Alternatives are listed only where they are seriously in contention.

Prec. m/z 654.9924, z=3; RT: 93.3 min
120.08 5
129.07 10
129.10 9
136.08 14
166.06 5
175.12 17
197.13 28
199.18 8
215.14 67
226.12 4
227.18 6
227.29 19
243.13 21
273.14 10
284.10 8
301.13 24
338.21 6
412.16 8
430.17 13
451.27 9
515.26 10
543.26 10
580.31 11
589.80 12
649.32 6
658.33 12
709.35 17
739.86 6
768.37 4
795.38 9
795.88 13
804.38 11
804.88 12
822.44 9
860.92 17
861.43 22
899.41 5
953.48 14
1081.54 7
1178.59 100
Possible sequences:
#1 EILEYHPQMLEEYLR [near certain]
Calculated monoisotopic mass: 1961.9557 Da
Precursor error: -0.2 ppm
Explained intensity: 83%
Bond coverage: 12 of 14
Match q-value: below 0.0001
Residues whose order the peaks leave open: E1-I2, Y13-L14
Fragment assignments: y9+ at 1178.59, a2+ at 215.14, int. YH at 301.13, y13++ isotope at 861.43, b2+ at 243.13, y5+ at 709.35, y13++ at 860.92, y1+ at 175.12, y7+ at 953.48, imm Y at 136.08, int. EYH at 430.17, y12-H2O++ isotope at 795.88, y10++ at 658.33, y9++ at 589.80, y12++ isotope at 804.88, y4+ at 580.31, y12++ at 804.38, int. LEYH at 543.26, int. YH-CO at 273.14, y12-H2O++ at 795.38, y3+ at 451.27, y6+ at 822.44, int. IL-CO at 199.18, int. EYH-H2O at 412.16, y8+ at 1081.54, int. IL at 227.18, y11++ at 739.86, parent-NH3+++ at 649.32, b3-H2O+ at 338.21, int. PQ at 226.12

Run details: This one is from Arabidopsis thaliana. The study tests whether the nine ATG8 isoforms of Arabidopsis thaliana have specialised functions, using a nonuple atg8 mutant complemented with single isoforms. Proximity labelling proteomics (TurboID fused to ATG8A or ATG8H, with TurboID alone as control) in seedlings under nitrogen starvation or control medium identifies isoform-specific interactors. Recorded for this sample: strain: Col-0; material: seedlings, 7-day-old; extract: streptavidin pull-down of biotinylated proteins, on-bead trypsin digest. The digest was prepared with trypsin. Measured on Orbitrap Exploris 480 (HCD).